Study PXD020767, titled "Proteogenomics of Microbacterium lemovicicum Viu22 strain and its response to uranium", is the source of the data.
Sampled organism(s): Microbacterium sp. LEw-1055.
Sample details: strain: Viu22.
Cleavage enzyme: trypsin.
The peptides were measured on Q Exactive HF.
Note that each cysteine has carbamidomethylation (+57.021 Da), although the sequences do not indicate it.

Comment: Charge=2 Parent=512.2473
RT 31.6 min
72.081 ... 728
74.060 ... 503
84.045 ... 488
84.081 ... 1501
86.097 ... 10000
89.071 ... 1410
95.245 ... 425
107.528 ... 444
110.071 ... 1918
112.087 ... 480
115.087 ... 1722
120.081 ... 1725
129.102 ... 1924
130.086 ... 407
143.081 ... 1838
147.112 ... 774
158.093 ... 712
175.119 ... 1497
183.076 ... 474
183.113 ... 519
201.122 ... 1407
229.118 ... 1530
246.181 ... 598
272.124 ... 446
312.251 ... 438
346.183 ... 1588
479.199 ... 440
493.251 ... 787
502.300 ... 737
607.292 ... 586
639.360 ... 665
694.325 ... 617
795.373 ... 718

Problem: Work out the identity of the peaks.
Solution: 175.12: y1 +R, 346.18: y4 +GGG, 493.25: y5 +F, 607.29: y6 +N, 694.33: y7 +S, 795.37: y8 +T, 229.12: b2 +ID, 158.09: y1-NH3, 201.12: a2, 74.06: imm T, 86.10: imm L/I, 112.09: imm R-NH3, 120.08: imm F

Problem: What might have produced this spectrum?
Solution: IDTSNFGGGR (99%)

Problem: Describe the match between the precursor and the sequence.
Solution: Calculated m/z: 512.2463; error: +1.9 ppm.

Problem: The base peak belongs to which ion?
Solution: m/z 86.097, ion imm L/I, the immonium ion of leucine or isoleucine.